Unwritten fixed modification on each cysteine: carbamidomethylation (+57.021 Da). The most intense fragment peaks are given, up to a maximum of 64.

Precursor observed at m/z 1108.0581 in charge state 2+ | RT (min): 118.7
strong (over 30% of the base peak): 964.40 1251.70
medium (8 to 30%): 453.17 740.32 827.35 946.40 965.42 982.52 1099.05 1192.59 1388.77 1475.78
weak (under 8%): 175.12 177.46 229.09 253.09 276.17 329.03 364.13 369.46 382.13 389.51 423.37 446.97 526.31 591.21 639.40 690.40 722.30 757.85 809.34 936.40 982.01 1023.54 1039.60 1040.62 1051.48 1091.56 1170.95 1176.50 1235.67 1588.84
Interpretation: HDEASSLSHPDLTSVIHLTR - 99%
Calculated monoisotopic mass: 2214.1029 Da
Precursor mass error: -0.6 ppm
Cleavages seen: 11 of 19
Source protein: Midasin (MDN1, Q9NU22)
Location: 2907-2926
Organism: Homo sapiens
Precursor neutral mass: 2214.102 Da
Order taken from the database: H1-D2, S5-L7, P10-D11, L12-V15, H17-L18
Peak identities: {"y1": 175.12, "y2": 276.17, "y4": 526.31, "y5": 639.40, "y11": 1251.70, "y12": 1388.77, "y13": 1475.78, "y18^2": 982.01, "b2": 253.09, "b3": 382.13, "b4": 453.17, "b7": 740.32, "b8": 827.35, "b9": 964.40, "b11": 1176.50, "b3-18": 364.13, "b7-18": 722.30, "b8-18": 809.34, "b9-18": 946.40, "prec-18^2": 1099.05}

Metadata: Source organism: Homo sapiens. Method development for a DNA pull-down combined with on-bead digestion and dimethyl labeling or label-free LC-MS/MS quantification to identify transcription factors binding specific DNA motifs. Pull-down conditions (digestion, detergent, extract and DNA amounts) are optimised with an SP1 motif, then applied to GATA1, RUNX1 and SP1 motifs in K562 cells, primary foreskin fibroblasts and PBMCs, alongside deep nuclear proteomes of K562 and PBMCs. Experimental condition: strain: K562; treatment: none (nuclear proteome); extract: nuclear extract, FASP digest; method: label-free, SAX fractionation; fraction: SAX pH 6. Enzyme used for proteolysis: trypsin. Fragmentation mode: HCD.